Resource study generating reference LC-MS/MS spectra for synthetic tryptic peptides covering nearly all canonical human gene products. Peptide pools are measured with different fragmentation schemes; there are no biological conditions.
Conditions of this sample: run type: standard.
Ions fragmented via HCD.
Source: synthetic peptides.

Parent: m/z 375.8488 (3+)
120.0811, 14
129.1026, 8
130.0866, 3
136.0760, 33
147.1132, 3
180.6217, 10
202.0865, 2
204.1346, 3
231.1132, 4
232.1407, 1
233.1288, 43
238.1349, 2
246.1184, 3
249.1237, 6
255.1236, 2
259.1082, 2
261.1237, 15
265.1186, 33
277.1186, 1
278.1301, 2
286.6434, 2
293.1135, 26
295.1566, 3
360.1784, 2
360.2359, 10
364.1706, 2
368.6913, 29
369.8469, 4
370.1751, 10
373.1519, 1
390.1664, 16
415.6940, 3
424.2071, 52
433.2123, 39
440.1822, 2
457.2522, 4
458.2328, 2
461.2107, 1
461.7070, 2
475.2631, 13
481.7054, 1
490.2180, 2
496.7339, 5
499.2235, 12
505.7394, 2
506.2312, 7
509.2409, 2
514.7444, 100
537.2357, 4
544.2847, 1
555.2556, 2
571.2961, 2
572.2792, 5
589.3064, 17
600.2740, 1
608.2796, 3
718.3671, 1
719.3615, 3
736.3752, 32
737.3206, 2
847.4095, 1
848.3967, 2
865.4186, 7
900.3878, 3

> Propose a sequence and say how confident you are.
1. PYEFNDRGK | 99%

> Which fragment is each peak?
- 514.74: y8^2
- 424.21: y7-H2O^2
- 233.13: a2
- 433.21: y7^2
- 136.08: imm(Y)
- 265.12: YE-CO internal
- 736.38: y6
- 368.69: y6^2
- 293.11: YE internal
- 589.31: y5
- 390.17: b3
- 261.12: b2
- 120.08: imm(F)
- 475.26: y4
- 360.24: y3
- 180.62: y3^2
- 370.18: precursor-NH3^3
- 129.10: y1-H2O
- 865.42: y7
- 506.23: y8-NH3^2
- 249.12: EF-CO internal
- 572.28: y5-NH3
- 457.25: y4-H2O
- 537.24: b4
- 369.85: precursor-H2O^3
- 295.16: y5^2
- 204.13: y2
- 130.09: y1-NH3
- 147.11: y1
- 490.22: b8^2
- 458.23: y4-NH3
- 259.11: EF-H2O internal
- 505.74: y8-H2O^2
- 286.64: y5-NH3^2
- 848.40: y7-NH3
- 360.18: y6-NH3^2
- 461.71: b7^2
- 509.24: a4
- 571.30: y5-H2O
- 440.18: YEF internal
- 238.13: y4^2
- 847.41: y7-H2O
- 481.71: b8-NH3^2
- 718.37: y6-H2O
- 277.12: EF internal

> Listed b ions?
b2, b3, b4, b7 and b8.

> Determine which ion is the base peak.
m/z 514.7444: y8^2, the last 8 residues (YEFNDRGK), charge 2+.

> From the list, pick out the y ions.
y1, y2, y3, y4, y5, y6, y7 and y8.

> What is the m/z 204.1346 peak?
The signal at m/z 204.1346 is annotated y2: the last 2 residues (GK), charge 1+.